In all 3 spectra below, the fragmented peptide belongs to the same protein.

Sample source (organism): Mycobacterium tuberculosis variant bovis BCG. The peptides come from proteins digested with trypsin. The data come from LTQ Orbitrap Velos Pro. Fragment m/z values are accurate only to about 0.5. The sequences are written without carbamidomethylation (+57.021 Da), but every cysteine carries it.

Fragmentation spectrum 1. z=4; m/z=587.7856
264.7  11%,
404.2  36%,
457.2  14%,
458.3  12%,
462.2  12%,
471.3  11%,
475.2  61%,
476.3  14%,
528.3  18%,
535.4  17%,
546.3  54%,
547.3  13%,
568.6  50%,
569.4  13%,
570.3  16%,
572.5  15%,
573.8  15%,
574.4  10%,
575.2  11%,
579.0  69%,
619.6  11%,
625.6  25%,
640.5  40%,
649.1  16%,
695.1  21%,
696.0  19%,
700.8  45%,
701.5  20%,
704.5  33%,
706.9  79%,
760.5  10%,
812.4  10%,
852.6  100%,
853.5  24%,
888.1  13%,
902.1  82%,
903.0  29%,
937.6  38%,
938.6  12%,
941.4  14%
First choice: TEVHTPFEQDFEKDVAATQR
Posterior probability: 99%
Fragment ions:
264.7  11% = n/a,
404.2  36% = y3,
457.2  14% = y4-H2O,
458.3  12% = n/a,
462.2  12% = n/a,
471.3  11% = b8++,
475.2  61% = y4,
476.3  14% = y4 M+1,
528.3  18% = y5-H2O,
535.4  17% = b9++,
546.3  54% = y5,
547.3  13% = y5 M+1,
568.6  50% = n/a,
569.4  13% = n/a,
570.3  16% = n/a,
572.5  15% = n/a,
573.8  15% = n/a,
574.4  10% = n/a,
575.2  11% = n/a,
579.0  69% = n/a,
619.6  11% = n/a,
625.6  25% = b16+++,
640.5  40% = y11++,
649.1  16% = n/a,
695.1  21% = n/a,
696.0  19% = n/a,
700.8  45% = n/a,
701.5  20% = n/a,
704.5  33% = y12++,
706.9  79% = y18+++,
760.5  10% = y7,
812.4  10% = b7,
852.6  100% = b14++,
853.5  24% = n/a,
888.1  13% = n/a,
902.1  82% = b15++,
903.0  29% = n/a,
937.6  38% = b16++,
938.6  12% = n/a,
941.4  14% = b8 or y16++

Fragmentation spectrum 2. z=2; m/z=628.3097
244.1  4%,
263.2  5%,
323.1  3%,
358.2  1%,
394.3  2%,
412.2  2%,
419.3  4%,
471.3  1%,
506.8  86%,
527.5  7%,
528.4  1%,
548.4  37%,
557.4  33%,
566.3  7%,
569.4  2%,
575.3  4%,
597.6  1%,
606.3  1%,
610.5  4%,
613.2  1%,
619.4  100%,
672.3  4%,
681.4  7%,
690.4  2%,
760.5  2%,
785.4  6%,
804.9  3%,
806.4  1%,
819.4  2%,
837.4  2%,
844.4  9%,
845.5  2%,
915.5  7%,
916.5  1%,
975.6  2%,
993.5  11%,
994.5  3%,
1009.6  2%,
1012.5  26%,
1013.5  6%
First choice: AATPAYDFRPF
Posterior probability: 99%
Fragment ions:
244.1  4% = b3,
263.2  5% = y2,
323.1  3% = b4-H2O,
358.2  1% = n/a,
394.3  2% = n/a,
412.2  2% = b5,
419.3  4% = y3,
471.3  1% = n/a,
506.8  86% = y8++,
527.5  7% = n/a,
528.4  1% = n/a,
548.4  37% = y4-H2O,
557.4  33% = y9++ or b6-H2O,
566.3  7% = y4,
569.4  2% = n/a,
575.3  4% = b6,
597.6  1% = n/a,
606.3  1% = n/a,
610.5  4% = n/a,
613.2  1% = n/a,
619.4  100% = precursor-H2O++,
672.3  4% = b7-H2O,
681.4  7% = y5,
690.4  2% = n/a,
760.5  2% = n/a,
785.4  6% = n/a,
804.9  3% = n/a,
806.4  1% = n/a,
819.4  2% = n/a,
837.4  2% = b8,
844.4  9% = y6,
845.5  2% = y6 M+1,
915.5  7% = y7,
916.5  1% = y7 M+1,
975.6  2% = n/a,
993.5  11% = b9,
994.5  3% = n/a,
1009.6  2% = n/a,
1012.5  26% = y8,
1013.5  6% = y8 M+1

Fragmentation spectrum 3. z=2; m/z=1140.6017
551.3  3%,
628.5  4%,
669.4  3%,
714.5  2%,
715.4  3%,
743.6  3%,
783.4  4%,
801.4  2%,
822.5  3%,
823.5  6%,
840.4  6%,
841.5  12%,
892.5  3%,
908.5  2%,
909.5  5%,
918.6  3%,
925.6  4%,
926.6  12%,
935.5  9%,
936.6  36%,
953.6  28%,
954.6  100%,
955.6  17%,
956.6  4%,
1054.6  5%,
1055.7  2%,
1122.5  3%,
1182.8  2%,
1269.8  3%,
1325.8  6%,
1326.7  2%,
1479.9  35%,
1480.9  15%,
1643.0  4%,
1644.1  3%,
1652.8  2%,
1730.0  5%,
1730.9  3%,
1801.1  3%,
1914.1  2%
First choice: PGPDLASYPLSQVPDDAAVLVR
Posterior probability: 98%
Fragment ions:
551.3  3% = b6,
628.5  4% = y6,
669.4  3% = n/a,
714.5  2% = n/a,
715.4  3% = n/a,
743.6  3% = y7,
783.4  4% = b8-H2O,
801.4  2% = b8,
822.5  3% = n/a,
823.5  6% = n/a,
840.4  6% = y8-H2O,
841.5  12% = y8-NH3,
892.5  3% = n/a,
908.5  2% = n/a,
909.5  5% = n/a,
918.6  3% = n/a,
925.6  4% = n/a,
926.6  12% = n/a,
935.5  9% = n/a,
936.6  36% = n/a,
953.6  28% = n/a,
954.6  100% = n/a,
955.6  17% = y9,
956.6  4% = y9 M+1,
1054.6  5% = y10,
1055.7  2% = y10 M+1,
1122.5  3% = n/a,
1182.8  2% = y11,
1269.8  3% = y12,
1325.8  6% = b13,
1326.7  2% = b13 M+1,
1479.9  35% = y14,
1480.9  15% = y14 M+1,
1643.0  4% = y15,
1644.1  3% = y15 M+1,
1652.8  2% = b16,
1730.0  5% = y16,
1730.9  3% = y16 M+1,
1801.1  3% = y17,
1914.1  2% = y18

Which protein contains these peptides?
Putative isocitrate lyase subunit A (aceAa, O07718).

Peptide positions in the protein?
TEVHTPFEQDFEKDVAATQR (8-27), PGPDLASYPLSQVPDDAAVLVR (120-141), AATPAYDFRPF (163-173).

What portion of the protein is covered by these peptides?
Residues covered: 53; residues in the protein: 367; coverage: 14%.